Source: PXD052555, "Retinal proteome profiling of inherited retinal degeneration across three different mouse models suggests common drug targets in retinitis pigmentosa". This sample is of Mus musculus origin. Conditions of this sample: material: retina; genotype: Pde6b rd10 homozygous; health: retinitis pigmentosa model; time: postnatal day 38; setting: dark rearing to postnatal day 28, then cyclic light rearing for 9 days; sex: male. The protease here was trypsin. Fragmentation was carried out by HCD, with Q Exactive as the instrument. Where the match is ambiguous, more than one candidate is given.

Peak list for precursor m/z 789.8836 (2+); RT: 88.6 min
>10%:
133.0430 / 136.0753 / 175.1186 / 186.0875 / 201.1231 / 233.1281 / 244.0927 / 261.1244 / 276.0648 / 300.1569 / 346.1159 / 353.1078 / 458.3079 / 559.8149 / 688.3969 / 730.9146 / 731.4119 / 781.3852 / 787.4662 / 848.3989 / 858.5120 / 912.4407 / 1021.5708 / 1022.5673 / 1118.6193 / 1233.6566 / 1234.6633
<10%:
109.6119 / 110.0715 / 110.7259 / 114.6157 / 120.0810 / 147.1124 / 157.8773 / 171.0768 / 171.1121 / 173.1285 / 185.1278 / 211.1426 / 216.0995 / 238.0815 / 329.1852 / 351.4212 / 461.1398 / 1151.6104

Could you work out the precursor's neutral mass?
1577.753 Da, which is the difference m/z − 1.00728 multiplied by 2.

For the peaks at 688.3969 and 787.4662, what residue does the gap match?
A difference of 99.0693 is observed; it matches valine (V), residue mass 99.0684.

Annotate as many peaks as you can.
175.12: y(1)+ +R, 458.31: y(4)+ +AIV, 688.40: y(6)+ +TE, 787.47: y(7)+ +V, 858.51: y(8)+ +A, 1021.57: y(9)+ +Y, 1118.62: y(10)+ +P, 559.81: y(10)++, 1233.66: y(11)+ +D, 186.09: b(2)+ +AN, 346.12: b(3)+ +C(+57.02), 461.14: b(4)+ +D, 171.11: int(AV), 173.13: int(VT-CO), 185.13: int(AI), 201.12: int(VT), 233.13: int(PY-CO), 261.12: int(PY), 276.06: int(C(+57.02)D), 133.04: imm(C(cam)), 136.08: imm(Y), 1022.57: y(9)+ 13C, 1234.66: y(11)+ 13C

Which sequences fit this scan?
1. ANC(+57.02)DPYAVTEAIVR | high, 99%

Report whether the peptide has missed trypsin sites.
The peptide contains none.

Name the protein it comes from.
Glutamine synthetase (Glul, P15105), residues 344 to 357 (other genes whose proteins hold it: 1).

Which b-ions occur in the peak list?
b2, b3 and b4.

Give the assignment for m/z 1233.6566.
The identity of the m/z 1233.6566 peak is y(11)+: the last 11 residues (DPYAVTEAIVR), charge 1+.